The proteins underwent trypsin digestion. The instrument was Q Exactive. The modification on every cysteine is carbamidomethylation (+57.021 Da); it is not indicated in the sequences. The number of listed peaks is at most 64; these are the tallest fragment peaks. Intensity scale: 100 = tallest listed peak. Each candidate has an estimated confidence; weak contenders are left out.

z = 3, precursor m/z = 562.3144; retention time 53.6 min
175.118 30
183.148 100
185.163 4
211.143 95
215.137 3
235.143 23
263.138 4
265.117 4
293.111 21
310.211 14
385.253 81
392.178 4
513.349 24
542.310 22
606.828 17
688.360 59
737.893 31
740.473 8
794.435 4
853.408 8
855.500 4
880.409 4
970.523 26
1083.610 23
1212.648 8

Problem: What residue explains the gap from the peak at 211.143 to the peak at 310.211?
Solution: Difference 99.068, in line with valine (V) (residue mass 99.068).

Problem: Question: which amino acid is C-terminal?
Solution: Arginine [R].

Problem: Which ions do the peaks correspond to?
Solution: 175.118: y(1)+ +R; 385.253: y(3)+ +PI; 513.349: y(4)+ +K; 740.473: y(6)+ +NL; 855.500: y(7)+ +D; 970.523: y(8)+ +D; 1083.610: y(9)+ +L; 542.310: y(9)++; 1212.648: y(10)+ +E; 606.828: y(10)++; 688.360: y(11)++ +Y; 737.893: y(12)++ +V; 794.435: y(13)++ +L; 211.143: b(2)+ +PL; 310.211: b(3)+ +V; 183.148: a(2)+; 235.143: internal VY-CO; 263.138: internal VY; 265.117: internal YE-CO; 293.111: internal YE; 392.178: internal VYE

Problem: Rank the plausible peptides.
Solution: PLVYELDDNLKPIR
Match confidence: 99%
Other candidates: -

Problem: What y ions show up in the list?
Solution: y1, y3, y4, y6, y7, y8, y9, y10, y11, y12 and y13.

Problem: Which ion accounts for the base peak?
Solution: Assignment for m/z 183.148: a(2)+, i.e. the first 2 residues (PL), charge 1+, minus CO.

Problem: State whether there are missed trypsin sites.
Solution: Missed sites: 0.

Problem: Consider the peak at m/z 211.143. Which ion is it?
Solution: The peak at m/z 211.143 is assigned to b(2)+, which represents the first 2 residues (PL), charge 1+.